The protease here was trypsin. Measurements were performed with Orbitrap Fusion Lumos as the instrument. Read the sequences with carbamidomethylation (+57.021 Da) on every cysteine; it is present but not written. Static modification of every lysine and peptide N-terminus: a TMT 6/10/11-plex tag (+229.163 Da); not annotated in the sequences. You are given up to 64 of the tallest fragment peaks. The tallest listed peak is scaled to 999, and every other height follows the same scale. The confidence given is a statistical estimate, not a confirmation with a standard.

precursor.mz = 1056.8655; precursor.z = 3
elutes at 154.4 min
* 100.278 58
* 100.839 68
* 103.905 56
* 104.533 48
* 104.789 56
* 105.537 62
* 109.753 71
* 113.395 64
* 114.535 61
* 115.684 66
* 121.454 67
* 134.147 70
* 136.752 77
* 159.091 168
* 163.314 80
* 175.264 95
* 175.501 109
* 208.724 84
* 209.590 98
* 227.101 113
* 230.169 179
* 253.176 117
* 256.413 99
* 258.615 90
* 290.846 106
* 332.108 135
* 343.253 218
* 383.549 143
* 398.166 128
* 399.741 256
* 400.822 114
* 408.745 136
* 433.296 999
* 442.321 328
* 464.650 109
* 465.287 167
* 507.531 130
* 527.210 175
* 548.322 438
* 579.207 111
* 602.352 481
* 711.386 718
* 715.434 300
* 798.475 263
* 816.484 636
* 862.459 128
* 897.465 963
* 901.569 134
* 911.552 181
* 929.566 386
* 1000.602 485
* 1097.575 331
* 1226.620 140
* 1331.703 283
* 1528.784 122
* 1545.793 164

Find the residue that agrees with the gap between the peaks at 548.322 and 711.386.
A gap of 163.064 fits tyrosine (Y), residue mass 163.063.

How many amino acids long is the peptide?
Residue count: 24.

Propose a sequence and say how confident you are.
LVCLTLATDDVDPEGNESIWYDGK [very high]

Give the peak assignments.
{"433.296": "y2", "548.322": "y3", "711.386": "y4", "897.465": "y5", "1097.575": "y7", "1226.620": "y8", "343.253": "b1", "442.321": "b2", "602.352": "b3", "715.434": "b4", "816.484": "b5", "929.566": "b6", "1000.602": "b7", "1331.703": "b10", "1545.793": "b12", "798.475": "b5-H2O", "911.552": "b6-H2O", "901.569": "a6", "227.101": "internal PE", "332.108": "internal TDD", "398.166": "internal PEGN", "527.210": "internal PEGNE", "159.091": "imm. W", "230.169": "whole tag"}

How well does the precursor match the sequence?
The deviation from the calculated m/z of 1056.8652 is +0.3 ppm.

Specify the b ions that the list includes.
b1, b2, b3, b4, b5, b6, b7, b10 and b12.

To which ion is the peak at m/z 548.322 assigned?
The ion observed at m/z 548.322 is y3. It represents the last 3 residues (DGK), charge 1+.